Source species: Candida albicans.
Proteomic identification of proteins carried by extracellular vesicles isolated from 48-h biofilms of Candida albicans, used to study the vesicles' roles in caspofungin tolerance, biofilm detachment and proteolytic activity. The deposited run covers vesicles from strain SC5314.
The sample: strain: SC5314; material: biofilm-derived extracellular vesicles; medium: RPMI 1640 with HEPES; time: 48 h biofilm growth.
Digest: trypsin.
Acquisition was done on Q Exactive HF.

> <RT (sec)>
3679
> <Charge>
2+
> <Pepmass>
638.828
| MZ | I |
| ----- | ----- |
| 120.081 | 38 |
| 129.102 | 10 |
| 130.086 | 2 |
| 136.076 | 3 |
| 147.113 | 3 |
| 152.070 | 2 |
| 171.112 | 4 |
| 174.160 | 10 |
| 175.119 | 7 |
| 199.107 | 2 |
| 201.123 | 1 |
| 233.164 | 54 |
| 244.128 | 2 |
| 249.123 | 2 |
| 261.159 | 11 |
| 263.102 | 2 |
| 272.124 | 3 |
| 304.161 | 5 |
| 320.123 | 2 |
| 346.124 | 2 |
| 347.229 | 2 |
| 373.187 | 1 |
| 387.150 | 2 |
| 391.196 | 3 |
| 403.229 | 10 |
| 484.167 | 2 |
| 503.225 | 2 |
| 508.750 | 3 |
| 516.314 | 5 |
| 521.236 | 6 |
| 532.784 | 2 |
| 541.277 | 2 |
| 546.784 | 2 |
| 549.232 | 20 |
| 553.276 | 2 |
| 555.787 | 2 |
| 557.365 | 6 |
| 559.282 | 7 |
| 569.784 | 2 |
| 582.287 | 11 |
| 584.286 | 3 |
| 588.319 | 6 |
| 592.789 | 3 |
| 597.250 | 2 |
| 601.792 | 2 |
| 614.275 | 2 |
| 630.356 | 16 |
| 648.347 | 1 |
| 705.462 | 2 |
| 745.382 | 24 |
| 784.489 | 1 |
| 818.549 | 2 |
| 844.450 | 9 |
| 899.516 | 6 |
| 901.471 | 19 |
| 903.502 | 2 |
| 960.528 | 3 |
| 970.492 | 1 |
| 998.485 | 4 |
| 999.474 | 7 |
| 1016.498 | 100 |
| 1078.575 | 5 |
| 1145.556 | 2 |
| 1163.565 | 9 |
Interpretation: LFN[Deamidated]GVDNIVER - near certain
Modifications: deamidation on N3
Matched intensity: 70%
Backbone bonds with an ion: 10 of 10
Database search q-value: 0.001
Precursor neutral mass: 1275.641 Da
Identified fragments: 120.081 [immonium F] | 175.119 [y1] | 233.164 [a2] | 261.159 [b2] | 263.102 [internal FN[Deamidated]] | 272.124 [internal N[Deamidated]GV] | 304.161 [y2] | 320.123 [internal FN[Deamidated]G] | 387.150 [internal N[Deamidated]GVD] | 403.229 [y3] | 508.750 [y9²⁺] | 516.314 [y4] | 582.287 [y10²⁺] | 630.356 [y5] | 745.382 [y6] | 844.450 [y7] | 901.471 [y8] | 998.485 [y9-H2O] | 999.474 [y9-NH3] | 1016.498 [y9] | 1145.556 [y10-H2O] | 1163.565 [y10]